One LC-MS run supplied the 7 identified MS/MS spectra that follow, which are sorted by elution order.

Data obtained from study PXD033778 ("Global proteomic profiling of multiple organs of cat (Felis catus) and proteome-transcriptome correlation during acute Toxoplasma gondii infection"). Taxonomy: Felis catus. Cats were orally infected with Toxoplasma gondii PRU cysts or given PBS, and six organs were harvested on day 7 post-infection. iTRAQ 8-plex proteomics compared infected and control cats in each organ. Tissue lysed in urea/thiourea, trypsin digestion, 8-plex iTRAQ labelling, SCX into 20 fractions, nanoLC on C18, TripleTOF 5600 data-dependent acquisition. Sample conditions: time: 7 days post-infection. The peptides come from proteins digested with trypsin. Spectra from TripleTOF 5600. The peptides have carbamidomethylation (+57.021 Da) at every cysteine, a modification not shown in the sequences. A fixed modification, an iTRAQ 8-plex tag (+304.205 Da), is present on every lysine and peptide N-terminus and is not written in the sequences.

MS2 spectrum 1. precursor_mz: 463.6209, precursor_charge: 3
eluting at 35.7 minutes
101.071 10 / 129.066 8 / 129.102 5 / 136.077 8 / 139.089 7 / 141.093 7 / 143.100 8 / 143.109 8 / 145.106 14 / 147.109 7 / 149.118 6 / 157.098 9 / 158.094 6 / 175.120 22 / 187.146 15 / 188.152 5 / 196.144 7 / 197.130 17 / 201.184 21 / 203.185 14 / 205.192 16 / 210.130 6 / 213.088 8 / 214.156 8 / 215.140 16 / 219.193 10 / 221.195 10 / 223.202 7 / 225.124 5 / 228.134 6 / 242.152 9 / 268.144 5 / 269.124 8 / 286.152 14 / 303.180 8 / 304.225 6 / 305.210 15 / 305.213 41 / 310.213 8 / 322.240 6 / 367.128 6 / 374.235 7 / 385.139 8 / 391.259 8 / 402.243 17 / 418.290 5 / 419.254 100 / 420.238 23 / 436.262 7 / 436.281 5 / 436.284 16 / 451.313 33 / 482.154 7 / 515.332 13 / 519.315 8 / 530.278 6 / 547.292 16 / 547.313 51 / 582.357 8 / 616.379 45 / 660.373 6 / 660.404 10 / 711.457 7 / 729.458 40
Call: NQLLTLVQR
Estimated confidence: high
PTMs: only the fixed ones | Theoretical neutral mass: 1387.8454 Da
Assigned peaks: imm(Q) at 101.071, y1-NH3 at 158.094, y1 at 175.120, int LT-CO at 187.146, int LT-H2O at 197.130, int QL-CO at 214.156, int LT at 215.140, int VQ at 228.134, int QL at 242.152, y2-NH3 at 286.152, y2 at 303.180, intact tag at 305.213, a1 at 391.259, y3 at 402.243, b1 at 419.254, y4 at 515.332, a2 at 519.315, b2-NH3 at 530.278, b2 at 547.313, y5 at 616.379, b3 at 660.404, y6-H2O at 711.457, y6 at 729.458

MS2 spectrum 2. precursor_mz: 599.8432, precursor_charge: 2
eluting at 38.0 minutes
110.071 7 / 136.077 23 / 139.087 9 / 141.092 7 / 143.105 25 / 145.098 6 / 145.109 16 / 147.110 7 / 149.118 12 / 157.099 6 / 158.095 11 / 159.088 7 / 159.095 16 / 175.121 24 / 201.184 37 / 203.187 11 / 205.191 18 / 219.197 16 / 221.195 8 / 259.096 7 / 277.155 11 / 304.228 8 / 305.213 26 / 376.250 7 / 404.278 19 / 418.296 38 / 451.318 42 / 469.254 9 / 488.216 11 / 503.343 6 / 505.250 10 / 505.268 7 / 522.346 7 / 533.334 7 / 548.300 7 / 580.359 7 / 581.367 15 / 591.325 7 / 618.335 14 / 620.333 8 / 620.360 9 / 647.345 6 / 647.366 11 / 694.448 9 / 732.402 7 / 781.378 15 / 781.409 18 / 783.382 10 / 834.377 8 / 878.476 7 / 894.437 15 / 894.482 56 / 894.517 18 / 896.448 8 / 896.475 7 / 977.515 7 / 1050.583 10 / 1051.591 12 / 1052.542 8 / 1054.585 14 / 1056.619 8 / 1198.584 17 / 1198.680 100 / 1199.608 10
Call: LYIWSGR
Estimated confidence: fairly high
PTMs: only the fixed ones | Theoretical neutral mass: 1197.6813 Da
Assigned peaks: imm(Y) at 136.077, y1-NH3 at 158.095, imm(W) at 159.095, y1 at 175.121, intact tag at 305.213, b1 at 418.296, y4-NH3 at 488.216, y4 at 505.250, b2 at 581.367, parent-NH3++ at 591.325, y5 at 618.335, b3 at 694.448, y6 at 781.409

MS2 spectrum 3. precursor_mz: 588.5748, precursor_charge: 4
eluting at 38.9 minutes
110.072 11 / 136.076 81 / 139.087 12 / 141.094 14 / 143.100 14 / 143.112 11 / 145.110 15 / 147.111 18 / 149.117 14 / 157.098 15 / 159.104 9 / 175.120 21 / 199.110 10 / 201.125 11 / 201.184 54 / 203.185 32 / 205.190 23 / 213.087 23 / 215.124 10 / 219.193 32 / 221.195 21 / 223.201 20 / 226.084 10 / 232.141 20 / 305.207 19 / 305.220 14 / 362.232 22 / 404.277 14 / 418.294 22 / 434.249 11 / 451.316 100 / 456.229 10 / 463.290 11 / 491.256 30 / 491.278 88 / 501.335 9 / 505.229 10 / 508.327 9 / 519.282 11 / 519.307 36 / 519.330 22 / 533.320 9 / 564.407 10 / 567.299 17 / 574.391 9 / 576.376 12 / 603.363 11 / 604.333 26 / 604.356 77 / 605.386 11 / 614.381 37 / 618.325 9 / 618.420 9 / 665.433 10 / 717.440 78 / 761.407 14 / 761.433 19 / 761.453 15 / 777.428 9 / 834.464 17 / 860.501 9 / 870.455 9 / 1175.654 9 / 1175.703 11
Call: GEILIGGQNVTMGYYK
Estimated confidence: fairly high
PTMs: only the fixed ones | Theoretical neutral mass: 2350.2816 Da
Assigned peaks: imm(Y) at 136.076, b1 at 362.232, y1 at 451.316, b2 at 491.278, b3 at 604.356, y2 at 614.381, b4 at 717.440, y4 at 834.464

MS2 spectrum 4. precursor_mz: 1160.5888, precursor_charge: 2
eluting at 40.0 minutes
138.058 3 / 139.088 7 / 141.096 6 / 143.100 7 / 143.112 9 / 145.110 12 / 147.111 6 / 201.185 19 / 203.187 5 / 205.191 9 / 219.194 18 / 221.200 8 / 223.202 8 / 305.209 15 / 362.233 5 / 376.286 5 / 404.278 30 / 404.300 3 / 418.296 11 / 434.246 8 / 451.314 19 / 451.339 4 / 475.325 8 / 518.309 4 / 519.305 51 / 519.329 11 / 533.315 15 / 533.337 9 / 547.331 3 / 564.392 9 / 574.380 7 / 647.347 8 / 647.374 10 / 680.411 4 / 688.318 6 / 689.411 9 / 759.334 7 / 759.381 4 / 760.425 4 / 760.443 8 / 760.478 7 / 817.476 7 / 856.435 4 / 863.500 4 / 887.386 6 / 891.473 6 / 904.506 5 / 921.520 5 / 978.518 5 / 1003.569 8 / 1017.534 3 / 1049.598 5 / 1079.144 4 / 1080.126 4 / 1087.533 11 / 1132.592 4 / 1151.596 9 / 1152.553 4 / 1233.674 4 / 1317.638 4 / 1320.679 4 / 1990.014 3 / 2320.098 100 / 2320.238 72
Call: IDINMSGFNETDDLK
Estimated confidence: fairly high
PTMs: only the fixed ones | Theoretical neutral mass: 2319.1878 Da
Assigned peaks: intact tag at 305.209, b1 at 418.296, y1 at 451.314, b2 at 533.315, y2 at 564.392, b4 at 760.443, b5 at 891.473, b6 at 978.518, b7-H2O at 1017.534, parent-H2O++ at 1151.596

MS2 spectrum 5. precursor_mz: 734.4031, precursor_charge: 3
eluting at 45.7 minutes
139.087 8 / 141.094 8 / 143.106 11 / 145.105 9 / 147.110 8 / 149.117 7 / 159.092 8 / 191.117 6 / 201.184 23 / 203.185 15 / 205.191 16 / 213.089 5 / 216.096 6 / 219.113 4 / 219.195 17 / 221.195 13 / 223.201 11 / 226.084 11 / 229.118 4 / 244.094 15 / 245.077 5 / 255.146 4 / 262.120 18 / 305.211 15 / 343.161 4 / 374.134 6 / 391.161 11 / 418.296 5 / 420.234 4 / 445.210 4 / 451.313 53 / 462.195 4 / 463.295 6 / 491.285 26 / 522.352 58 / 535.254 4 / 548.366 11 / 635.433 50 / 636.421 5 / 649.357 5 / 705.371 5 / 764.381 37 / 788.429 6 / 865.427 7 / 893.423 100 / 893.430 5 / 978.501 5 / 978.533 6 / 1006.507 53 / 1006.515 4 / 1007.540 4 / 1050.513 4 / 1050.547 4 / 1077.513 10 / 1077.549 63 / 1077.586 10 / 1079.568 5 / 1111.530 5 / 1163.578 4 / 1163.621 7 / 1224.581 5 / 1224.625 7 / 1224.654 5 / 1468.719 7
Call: WGTDELAFNEVLAK
Estimated confidence: high
PTMs: only the fixed ones | Theoretical neutral mass: 2200.1989 Da
Assigned peaks: imm(W) at 159.092, intact tag at 305.211, int NEV at 343.161, int FNE at 391.161, y1 at 451.313, int AFNE at 462.195, a1 at 463.295, b1 at 491.285, y2 at 522.352, y3 at 635.433, b3 at 649.357, b4 at 764.381, a5 at 865.427, b5 at 893.430, b6 at 1006.515, b7 at 1077.549, b8 at 1224.625

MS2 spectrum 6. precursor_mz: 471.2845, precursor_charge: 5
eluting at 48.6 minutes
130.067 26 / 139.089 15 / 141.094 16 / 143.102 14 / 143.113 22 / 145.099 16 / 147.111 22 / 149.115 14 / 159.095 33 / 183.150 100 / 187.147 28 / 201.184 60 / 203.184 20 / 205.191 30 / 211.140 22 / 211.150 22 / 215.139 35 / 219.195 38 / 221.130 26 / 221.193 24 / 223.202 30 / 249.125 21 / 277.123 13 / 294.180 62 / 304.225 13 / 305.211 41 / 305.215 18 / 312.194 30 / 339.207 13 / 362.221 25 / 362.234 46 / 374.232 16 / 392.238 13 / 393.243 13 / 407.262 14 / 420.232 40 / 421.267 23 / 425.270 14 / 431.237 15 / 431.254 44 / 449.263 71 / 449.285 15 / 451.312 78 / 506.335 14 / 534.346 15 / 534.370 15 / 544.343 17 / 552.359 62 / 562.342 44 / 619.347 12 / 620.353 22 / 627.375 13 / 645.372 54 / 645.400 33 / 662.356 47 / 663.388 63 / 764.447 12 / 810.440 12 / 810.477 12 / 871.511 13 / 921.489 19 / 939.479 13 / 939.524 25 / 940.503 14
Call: GSLTFEPLTLVPIQTK
Estimated confidence: high
PTMs: only the fixed ones | Theoretical neutral mass: 2351.3926 Da
Assigned peaks: intact tag at 305.211, b1 at 362.234, a2 at 421.267, int PLTL at 425.270, b2-H2O at 431.254, b2 at 449.263, y1 at 451.312, a3 at 534.346, b3-H2O at 544.343, y2 at 552.359, b3 at 562.342, b4-H2O at 645.400, b4 at 663.388, b5 at 810.477, b6-H2O at 921.489, b6 at 939.524

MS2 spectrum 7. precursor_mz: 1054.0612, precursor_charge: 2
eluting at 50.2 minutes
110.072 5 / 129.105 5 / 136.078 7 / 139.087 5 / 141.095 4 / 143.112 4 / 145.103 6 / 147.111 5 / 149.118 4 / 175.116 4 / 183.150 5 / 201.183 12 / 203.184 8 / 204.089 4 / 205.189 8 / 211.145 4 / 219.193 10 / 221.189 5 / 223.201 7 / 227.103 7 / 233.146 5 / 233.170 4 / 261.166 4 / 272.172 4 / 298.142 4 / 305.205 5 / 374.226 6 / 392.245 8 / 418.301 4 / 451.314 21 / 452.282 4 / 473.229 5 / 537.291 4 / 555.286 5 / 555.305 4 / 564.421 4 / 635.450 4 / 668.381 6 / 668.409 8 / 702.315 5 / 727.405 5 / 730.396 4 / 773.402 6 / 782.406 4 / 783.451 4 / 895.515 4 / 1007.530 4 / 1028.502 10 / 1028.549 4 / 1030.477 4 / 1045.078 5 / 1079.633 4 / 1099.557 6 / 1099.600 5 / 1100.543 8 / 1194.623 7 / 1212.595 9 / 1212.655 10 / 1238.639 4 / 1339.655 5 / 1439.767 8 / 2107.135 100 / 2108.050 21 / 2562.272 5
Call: SYLNMDAIMEAIK
Estimated confidence: fairly high
PTMs: only the fixed ones | Theoretical neutral mass: 2106.1315 Da
Assigned peaks: imm(Y) at 136.078, b1 at 392.245, y1 at 451.314, b2-H2O at 537.291, b2 at 555.305, y3 at 635.450, b3 at 668.381, y5 at 895.515, b6 at 1028.502, parent-H2O++ at 1045.078, y7 at 1079.633, b7 at 1099.557, b8-H2O at 1194.623, y10 at 1439.767, parent at 2107.135